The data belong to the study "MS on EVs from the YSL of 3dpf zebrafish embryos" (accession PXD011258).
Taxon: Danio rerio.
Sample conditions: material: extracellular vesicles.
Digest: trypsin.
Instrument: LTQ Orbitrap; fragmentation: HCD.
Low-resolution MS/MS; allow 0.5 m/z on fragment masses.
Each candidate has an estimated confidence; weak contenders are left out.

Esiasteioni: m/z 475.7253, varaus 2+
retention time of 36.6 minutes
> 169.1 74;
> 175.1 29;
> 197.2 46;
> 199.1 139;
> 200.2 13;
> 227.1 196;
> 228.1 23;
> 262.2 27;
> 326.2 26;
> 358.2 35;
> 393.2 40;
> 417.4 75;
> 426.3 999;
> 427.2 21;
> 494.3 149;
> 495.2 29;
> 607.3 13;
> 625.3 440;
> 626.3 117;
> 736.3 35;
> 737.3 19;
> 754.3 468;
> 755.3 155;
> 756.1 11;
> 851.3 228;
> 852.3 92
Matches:
- VPEMTMSR, probability 99%
Molecular formula: C38H67N11O13S2 | Mass error: -0.1 ppm | Explained intensity: 87% | Backbone bonds with an ion: 7 of 7 | Source protein: Vitellogenin 2 (vtg2, Q1MTC4) | Species: Danio rerio | Order not fixed by the main ion series: none
Interpreted peaks:
ion	m/z
a2	169.1
y1	175.1
b2	197.2
y2	262.2
b3	326.2
y3	393.2
y7-H2O++	417.4
y7++	426.3
y4	494.3
y4 isotope	495.2
y5-H2O	607.3
y5	625.3
y5 isotope	626.3
y6-H2O	736.3
y6	754.3
y6 isotope	755.3
y7	851.3
y7 isotope	852.3